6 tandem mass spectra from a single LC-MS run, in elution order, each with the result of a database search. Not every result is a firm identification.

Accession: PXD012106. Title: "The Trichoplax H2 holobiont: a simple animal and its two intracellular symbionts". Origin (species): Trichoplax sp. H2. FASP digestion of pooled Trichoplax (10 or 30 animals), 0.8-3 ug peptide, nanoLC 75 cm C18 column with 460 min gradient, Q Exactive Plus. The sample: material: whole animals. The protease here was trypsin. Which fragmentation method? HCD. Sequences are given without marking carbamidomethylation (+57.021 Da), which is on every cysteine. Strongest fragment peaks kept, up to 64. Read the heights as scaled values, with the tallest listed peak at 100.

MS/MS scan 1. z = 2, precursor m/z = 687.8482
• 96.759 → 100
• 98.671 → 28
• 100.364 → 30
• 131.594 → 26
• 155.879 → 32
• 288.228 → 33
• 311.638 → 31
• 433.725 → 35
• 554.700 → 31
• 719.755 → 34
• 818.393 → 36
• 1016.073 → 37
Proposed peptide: ALRESDLGEAADK (about even, 55%)
Assigned peaks: y8 at 818.393

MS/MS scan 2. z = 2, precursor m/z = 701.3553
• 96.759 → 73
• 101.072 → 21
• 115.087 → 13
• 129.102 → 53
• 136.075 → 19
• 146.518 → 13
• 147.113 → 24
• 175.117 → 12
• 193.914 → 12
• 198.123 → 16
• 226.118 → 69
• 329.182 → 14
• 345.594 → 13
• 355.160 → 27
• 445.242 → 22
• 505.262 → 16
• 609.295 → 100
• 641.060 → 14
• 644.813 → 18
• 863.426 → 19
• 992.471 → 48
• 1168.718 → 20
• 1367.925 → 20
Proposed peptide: no reliable match

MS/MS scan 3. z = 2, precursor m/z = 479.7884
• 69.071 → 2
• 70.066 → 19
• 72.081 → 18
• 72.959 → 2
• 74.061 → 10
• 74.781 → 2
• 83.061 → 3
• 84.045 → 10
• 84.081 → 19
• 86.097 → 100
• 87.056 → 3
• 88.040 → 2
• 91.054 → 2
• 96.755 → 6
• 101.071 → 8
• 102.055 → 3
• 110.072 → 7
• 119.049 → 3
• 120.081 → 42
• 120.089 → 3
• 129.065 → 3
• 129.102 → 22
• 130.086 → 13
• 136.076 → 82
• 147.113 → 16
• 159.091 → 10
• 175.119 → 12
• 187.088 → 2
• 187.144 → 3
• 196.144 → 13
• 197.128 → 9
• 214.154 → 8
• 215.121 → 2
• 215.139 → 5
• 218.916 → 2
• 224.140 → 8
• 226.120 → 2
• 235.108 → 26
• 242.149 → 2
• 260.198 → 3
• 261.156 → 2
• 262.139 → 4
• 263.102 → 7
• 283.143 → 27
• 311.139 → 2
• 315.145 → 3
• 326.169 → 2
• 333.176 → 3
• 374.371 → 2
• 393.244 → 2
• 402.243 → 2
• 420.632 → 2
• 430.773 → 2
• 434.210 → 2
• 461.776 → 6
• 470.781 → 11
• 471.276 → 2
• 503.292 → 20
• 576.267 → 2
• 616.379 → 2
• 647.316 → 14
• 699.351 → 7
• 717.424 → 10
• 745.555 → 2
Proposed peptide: QLTITNLR (more likely than not, 75%)
Assigned peaks: immonium T at 74.061, immonium Q-17 at 84.045, immonium L/I at 86.097, immonium N at 87.056, a1 at 101.071, y1 at 175.119, a2 at 214.154, b2-18 at 224.140, b2 at 242.149, b3-17 at 326.169, y3 at 402.243, p-18^2 at 470.781, p-17^2 at 471.276, y4 at 503.292, y5 at 616.379, y6 at 717.424

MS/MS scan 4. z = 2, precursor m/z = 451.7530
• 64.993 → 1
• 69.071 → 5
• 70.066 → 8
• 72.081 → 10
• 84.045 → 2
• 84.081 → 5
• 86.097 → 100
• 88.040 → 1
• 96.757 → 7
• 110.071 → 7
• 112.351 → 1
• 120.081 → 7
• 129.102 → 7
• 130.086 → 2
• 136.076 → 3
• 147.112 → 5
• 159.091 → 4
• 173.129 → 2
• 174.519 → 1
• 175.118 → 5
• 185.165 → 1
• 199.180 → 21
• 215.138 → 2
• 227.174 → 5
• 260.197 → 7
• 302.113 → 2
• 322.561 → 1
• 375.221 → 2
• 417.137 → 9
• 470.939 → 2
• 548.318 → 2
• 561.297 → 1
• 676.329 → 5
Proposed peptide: IIDWDLK (highly likely, 85%)
Modified residues: none
Explained intensity: 73%
From protein: Actin-related protein 2/3 complex subunit (TRIADDRAFT_60814, B3S988)
Residues: 355-361
Assigned peaks: immonium K-17 at 84.081, immonium L/I at 86.097, immonium D at 88.040, y1-18 at 129.102, y1-17 at 130.086, y1 at 147.112, immonium W at 159.091, a2 at 199.180, b2 at 227.174, y2 at 260.197, DW internal at 302.113, y3 at 375.221, DWD internal at 417.137, y4 at 561.297, y5 at 676.329

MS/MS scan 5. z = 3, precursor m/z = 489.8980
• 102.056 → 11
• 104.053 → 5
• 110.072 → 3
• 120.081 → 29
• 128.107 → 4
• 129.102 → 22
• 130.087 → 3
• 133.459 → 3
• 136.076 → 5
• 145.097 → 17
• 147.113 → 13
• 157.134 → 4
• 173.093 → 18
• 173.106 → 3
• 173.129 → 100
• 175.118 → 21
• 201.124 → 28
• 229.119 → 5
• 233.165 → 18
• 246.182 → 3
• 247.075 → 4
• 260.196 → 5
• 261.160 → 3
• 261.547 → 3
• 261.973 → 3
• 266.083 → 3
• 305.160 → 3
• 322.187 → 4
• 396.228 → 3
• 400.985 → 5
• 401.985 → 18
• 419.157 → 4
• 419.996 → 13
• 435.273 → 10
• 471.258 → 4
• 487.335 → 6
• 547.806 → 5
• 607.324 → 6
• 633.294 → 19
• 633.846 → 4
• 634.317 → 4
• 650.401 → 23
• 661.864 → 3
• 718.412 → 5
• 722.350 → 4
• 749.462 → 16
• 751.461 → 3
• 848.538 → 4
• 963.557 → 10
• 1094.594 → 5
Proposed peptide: MLRDEDTM[Oxidation]DVVK (about even, 40%)
Assigned peaks: immonium E at 102.056, immonium M at 104.053, y1-18 at 129.102, y1-17 at 130.087, y1 at 147.113, y3^2 at 173.129, b3^2 at 201.124, y2 at 246.182, y5 at 607.324

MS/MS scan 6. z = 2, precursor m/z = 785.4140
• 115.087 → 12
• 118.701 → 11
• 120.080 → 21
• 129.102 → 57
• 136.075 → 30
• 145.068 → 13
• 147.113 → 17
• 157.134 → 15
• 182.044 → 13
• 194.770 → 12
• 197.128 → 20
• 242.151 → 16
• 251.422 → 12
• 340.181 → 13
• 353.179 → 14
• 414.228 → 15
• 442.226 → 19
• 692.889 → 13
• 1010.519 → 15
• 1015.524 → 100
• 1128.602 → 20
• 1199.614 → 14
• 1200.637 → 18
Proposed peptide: GLAEALPNSNDLLSR (highly likely, 85%)
Modified residues: none
Explained intensity: 37%
From protein: RRM domain-containing protein (TRIADDRAFT_54007, B3RQV0)
Residues: 47-61
Assigned peaks: b3 at 242.151, b4-18 at 353.179, b5 at 442.226, y9 at 1015.524, y10 at 1128.602, y11 at 1199.614